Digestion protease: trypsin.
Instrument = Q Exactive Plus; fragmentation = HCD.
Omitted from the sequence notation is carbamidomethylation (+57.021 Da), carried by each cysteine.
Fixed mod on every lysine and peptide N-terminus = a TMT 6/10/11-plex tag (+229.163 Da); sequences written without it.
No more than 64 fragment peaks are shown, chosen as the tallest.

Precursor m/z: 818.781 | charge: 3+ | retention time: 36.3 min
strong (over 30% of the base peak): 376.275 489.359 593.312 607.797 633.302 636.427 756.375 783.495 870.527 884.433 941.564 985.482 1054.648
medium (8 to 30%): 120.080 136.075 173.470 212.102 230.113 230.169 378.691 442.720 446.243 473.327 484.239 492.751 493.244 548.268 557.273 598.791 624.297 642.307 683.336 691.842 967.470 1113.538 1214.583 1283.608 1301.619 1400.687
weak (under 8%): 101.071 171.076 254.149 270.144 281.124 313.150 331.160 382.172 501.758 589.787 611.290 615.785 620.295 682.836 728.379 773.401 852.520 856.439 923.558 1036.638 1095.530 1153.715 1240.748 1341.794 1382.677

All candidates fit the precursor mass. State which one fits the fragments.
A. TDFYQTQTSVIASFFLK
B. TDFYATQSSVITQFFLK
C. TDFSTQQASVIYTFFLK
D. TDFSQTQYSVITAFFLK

A; TDFYQTQTSVIASFFLK. Compare the matched b and y ions: 19 for A, 7 for B, 6 for C and 6 for D.

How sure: confident, 99%
Ion assignments:
  101.071 immonium Q
  120.080 immonium F
  136.075 immonium Y
  212.102 QT-H2O internal
  230.113 QT internal
  230.169 cleaved tag
  313.150 TQT-H2O internal
  331.160 TQT internal
  376.275 y1
  446.243 b2
  489.359 y2
  593.312 b3
  636.427 y3
  728.379 a4
  756.375 b4
  783.495 y4
  852.520 y5-H2O
  856.439 a5
  870.527 y5
  884.433 b5
  923.558 y6-H2O
  941.564 y6
  967.470 b6-H2O
  985.482 b6
  1036.638 y7-H2O
  1054.648 y7
  1095.530 b7-H2O
  1113.538 b7
  1153.715 y8
  1214.583 b8
  1240.748 y9
  1283.608 b9-H2O
  1301.619 b9
  1341.794 y10
  1382.677 b10-H2O
  1400.687 b10